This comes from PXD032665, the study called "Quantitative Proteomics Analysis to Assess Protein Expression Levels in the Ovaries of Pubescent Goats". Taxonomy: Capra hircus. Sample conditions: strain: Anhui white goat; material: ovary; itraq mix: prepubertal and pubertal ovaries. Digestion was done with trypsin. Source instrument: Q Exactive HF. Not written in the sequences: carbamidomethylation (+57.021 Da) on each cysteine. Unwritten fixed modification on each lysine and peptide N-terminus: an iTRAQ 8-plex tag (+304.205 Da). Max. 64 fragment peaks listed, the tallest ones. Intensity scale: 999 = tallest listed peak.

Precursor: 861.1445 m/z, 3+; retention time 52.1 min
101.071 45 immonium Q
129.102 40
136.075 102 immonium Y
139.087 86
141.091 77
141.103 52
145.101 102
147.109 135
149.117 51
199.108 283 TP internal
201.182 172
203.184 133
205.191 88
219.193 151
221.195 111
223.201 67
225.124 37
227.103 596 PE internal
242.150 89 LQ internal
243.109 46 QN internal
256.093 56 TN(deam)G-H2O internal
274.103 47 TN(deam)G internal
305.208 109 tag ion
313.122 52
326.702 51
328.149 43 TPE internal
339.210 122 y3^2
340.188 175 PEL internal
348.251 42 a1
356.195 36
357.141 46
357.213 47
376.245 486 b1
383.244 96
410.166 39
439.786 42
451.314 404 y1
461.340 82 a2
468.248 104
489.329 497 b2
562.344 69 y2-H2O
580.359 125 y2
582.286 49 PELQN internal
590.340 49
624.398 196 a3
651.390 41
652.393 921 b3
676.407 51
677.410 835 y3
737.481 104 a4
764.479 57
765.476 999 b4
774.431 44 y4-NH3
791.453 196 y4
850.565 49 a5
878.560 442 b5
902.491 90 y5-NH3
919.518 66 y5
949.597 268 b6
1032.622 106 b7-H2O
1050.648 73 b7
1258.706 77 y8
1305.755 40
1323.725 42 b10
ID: ALYLIATN(deam)GTPELQNPEK (very likely, 95%)
PTMs: deamidation on N8 | Formula: C102[13C]14H189N27[15N]2O36 | Explained intensity: 80% | Bond coverage: 13 of 17 | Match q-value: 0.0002 | Stretches of unproven order: N8-T10, P11-L13